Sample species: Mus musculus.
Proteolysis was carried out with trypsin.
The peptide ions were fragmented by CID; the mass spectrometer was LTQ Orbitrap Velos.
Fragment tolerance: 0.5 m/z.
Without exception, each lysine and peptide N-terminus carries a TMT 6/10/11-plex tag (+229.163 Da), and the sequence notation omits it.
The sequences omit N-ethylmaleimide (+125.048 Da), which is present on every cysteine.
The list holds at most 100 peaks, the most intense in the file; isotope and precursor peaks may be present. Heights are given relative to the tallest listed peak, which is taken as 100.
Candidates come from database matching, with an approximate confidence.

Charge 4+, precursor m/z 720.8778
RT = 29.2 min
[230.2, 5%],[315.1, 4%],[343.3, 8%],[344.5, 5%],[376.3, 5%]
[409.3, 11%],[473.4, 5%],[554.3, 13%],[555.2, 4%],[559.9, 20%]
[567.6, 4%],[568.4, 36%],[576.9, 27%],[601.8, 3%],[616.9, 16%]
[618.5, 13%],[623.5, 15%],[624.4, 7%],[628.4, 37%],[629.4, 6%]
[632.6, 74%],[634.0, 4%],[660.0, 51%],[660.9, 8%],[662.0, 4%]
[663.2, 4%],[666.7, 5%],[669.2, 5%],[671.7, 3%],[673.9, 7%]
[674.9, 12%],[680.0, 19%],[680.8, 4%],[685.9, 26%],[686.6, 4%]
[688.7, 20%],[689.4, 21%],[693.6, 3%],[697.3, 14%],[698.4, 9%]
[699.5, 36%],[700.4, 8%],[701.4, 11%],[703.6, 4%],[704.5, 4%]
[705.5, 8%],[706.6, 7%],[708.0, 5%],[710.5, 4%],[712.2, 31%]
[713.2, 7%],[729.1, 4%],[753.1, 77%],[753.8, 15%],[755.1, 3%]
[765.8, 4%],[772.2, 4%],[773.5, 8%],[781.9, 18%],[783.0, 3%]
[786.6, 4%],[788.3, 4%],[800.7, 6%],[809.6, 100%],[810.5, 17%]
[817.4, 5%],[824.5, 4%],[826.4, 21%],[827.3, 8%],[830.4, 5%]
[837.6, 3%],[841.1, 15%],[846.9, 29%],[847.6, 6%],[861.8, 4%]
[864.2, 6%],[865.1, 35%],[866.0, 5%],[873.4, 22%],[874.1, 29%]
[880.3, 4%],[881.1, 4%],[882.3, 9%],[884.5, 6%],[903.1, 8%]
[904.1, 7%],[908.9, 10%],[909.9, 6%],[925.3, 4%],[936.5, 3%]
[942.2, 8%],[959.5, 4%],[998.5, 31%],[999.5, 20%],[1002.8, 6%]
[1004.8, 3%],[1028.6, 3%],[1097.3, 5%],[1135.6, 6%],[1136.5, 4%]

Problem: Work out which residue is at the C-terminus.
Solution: R = arginine.

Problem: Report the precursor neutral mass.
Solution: The expression (m/z − 1.00728) × 4 evaluates to 2879.482 Da.

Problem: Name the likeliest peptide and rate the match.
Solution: LPQEEGDHQIADAETAEEVKGR
Assignment confidence: secure, 99%
Other possibilities: -

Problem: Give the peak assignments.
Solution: {"343.3": "b1", "409.3": "y5(2+)", "568.4": "b3", "628.4": "y15(3+)", "632.6": "b9(2+)", "660.0": "y10(2+)", "685.9": "y17(3+)", "697.3": "b4", "753.1": "y12(2+)", "781.9": "b12(2+)", "809.6": "y13(2+)", "826.4": "b5", "827.3": "b5+i", "846.9": "y21(3+)", "882.3": "b14(2+)", "903.1": "b21(3+)", "998.5": "b7", "1135.6": "b8", "1136.5": "b8+i"}

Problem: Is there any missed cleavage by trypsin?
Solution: Yes, 1; the enzyme did not cut after K20.

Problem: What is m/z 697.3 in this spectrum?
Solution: m/z: 697.3 | Ion: b4 | Description: the first 4 residues (LPQE), charge 1+

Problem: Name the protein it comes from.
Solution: Condensin complex subunit 1 (Ncapd2, Q8K2Z4), residues 496 to 517.

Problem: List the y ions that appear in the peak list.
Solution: y5, y10, y12, y13, y15, y17 and y21.